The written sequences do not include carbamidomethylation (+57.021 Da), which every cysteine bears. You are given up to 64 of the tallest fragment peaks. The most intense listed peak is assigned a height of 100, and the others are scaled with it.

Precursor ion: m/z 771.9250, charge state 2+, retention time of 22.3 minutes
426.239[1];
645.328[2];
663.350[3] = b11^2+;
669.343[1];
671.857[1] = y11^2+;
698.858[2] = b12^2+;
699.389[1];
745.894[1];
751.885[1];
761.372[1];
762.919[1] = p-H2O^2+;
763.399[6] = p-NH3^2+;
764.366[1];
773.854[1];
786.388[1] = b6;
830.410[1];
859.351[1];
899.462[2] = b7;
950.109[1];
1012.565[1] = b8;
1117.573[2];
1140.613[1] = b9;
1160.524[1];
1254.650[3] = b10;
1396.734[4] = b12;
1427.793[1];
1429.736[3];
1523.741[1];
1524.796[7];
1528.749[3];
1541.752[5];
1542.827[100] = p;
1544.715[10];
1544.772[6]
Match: SLYRHQ[Deamidated]IIQNAAK [85%]; else something else [15%]
Elemental formula: C68H111N21O20 | Calculated monoisotopic mass: 1541.8314 Da | Error: +2.6 ppm | Intensity explained: 70% | Cleavages seen: 8 of 12 | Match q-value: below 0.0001

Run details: Sample organism: Chryseobacterium nematophagum. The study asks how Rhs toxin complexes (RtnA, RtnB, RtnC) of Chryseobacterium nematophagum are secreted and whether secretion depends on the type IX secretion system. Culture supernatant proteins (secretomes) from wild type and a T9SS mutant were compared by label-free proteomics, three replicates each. Conditions of this sample: material: culture supernatant (secreted proteins); genotype: wild type; time: overnight culture; extract: TCA precipitation. Proteins were proteolysed with trypsin. The mass spectrometer was timsTOF HT.